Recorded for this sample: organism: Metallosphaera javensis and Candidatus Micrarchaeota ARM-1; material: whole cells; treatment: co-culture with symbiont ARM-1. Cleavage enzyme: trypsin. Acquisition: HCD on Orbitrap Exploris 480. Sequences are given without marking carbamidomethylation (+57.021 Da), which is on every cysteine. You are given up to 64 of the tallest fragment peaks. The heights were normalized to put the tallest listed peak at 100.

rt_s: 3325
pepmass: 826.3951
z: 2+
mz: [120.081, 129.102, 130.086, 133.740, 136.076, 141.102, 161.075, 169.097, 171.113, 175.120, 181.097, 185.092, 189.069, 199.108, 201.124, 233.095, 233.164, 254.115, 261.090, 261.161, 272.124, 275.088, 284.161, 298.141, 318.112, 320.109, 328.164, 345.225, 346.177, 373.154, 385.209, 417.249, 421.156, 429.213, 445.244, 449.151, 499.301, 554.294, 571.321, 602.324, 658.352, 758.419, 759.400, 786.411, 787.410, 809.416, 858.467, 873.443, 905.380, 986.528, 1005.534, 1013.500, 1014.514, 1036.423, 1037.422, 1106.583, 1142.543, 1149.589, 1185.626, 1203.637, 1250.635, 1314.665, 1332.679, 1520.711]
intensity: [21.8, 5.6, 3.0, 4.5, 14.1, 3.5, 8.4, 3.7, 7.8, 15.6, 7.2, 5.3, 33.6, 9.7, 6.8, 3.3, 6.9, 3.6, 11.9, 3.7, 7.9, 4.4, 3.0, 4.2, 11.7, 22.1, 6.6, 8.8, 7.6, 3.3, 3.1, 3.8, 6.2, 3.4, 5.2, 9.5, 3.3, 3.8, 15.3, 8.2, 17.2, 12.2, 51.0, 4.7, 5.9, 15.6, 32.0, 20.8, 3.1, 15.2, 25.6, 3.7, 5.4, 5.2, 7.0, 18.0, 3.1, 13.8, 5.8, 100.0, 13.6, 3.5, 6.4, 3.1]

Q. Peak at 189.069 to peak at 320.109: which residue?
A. Difference 131.040, in line with methionine (M) (residue mass 131.040).

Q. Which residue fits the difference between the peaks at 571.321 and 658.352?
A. A residue mass of 87.032, that of serine (S), matches the observed gap of 87.031.

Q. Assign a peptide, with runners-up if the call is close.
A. MGMEPTFVTSPEGIR
Assignment confidence: 0.99
Other possibilities: none in contention

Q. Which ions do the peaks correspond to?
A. F immonium 120.08 | a2 161.08 | internal-GI 171.11 | y1 175.12 | internal-PT-H2O 181.10 | internal-SP 185.09 | b2 189.07 | internal-PT 199.11 | internal-VT 201.12 | internal-ME-CO 233.10 | internal-ME 261.09 | internal-GME 318.11 | b3 320.11 | internal-PTF-H2O 328.16 | y3 345.23 | internal-PTF 346.18 | internal-VTSP 385.21 | a4 421.16 | internal-PTFV 445.24 | b4 449.15 | y5-NH3 554.29 | y5 571.32 | y11^2+ 602.32 | y6 658.35 | y7 759.40 | y8 858.47 | y9 1005.53 | y10 1106.58 | y11-H2O 1185.63 | y11 1203.64 | y12-H2O 1314.67 | y12 1332.68
Further peaks fit a co-eluting peptide: TTSLTYIDGENGILR (2+), giving y7 758.42 | y8 873.44 | y9 986.53 | y10 1149.59 | y11 1250.64